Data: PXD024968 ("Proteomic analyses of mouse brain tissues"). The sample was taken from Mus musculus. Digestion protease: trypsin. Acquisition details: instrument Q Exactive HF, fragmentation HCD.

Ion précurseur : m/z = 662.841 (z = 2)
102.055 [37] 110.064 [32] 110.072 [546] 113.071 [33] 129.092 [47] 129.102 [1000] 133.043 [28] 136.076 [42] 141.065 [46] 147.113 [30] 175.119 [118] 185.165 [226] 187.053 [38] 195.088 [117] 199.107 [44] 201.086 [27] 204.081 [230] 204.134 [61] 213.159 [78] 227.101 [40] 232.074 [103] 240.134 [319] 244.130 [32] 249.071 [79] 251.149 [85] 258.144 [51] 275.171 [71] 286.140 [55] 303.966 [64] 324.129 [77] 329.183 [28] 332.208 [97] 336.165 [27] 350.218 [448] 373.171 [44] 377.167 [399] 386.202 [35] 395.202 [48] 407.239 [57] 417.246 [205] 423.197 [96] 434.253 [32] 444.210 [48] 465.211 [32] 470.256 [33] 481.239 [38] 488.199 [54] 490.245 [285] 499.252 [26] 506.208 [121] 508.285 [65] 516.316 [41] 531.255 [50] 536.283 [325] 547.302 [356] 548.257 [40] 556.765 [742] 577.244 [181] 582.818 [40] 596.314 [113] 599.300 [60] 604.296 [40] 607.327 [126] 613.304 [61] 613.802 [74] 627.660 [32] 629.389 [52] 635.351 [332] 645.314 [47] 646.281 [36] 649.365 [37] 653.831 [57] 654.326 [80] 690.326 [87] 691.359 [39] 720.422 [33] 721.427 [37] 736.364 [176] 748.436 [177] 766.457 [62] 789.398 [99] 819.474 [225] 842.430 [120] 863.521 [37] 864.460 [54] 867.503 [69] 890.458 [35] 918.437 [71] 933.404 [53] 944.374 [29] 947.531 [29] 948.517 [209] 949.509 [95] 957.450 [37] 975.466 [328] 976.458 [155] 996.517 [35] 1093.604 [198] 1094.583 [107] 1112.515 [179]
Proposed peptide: VLHGEVIAEKDD, 99%
Molecular formula: C57H93N15O21; Theoretical neutral mass: 1323.6670 Da; Explained intensity: 58%; Bonds covered: 11 of 11; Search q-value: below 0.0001; Taxon: Mus musculus
Identified fragments:
- 556.765: y10^2
- 110.072: imm(H)
- 350.218: b3
- 377.167: y3
- 635.351: b6
- 975.466: y9
- 536.283: b5
- 240.134: EK-18 internal
- 185.165: a2
- 819.474: b8
- 948.517: b9
- 577.244: y5
- 1112.515: y10
- 748.436: b7
- 506.208: y4
- 195.088: HG internal
- 596.314: b11^2
- 789.398: y7
- 332.208: b3-18
- 423.197: HGEV internal
- 690.326: y6
- 251.149: LH internal
- 654.326: precursor-17^2
- 249.071: y2
- 213.159: b2
- 324.129: HGE internal
- 613.802: y11^2 M+1
- 918.437: y8
- 508.285: a5
- 613.304: y11^2
- 653.831: precursor-18^2
- 407.239: b4
- 286.140: GEV internal
- 488.199: y4-18
- 258.144: EK internal
- 395.202: y7^2
- 444.210: AEKD internal
- 373.171: EKD internal
- 604.296: y11-18^2
- 548.257: y10-17^2
- 102.055: imm(E)
- 957.450: y9-18
- 386.202: y7-18^2
- 244.130: KD internal
- 329.183: AEK internal
- 201.086: AE internal
Probably co-isolated: C(cam)APETHLIQAGK (2+), giving y1 147.113, y2 204.134, b2 232.074, y3 275.171, y5 516.316, y7 766.457, y8 867.503, y10 1093.604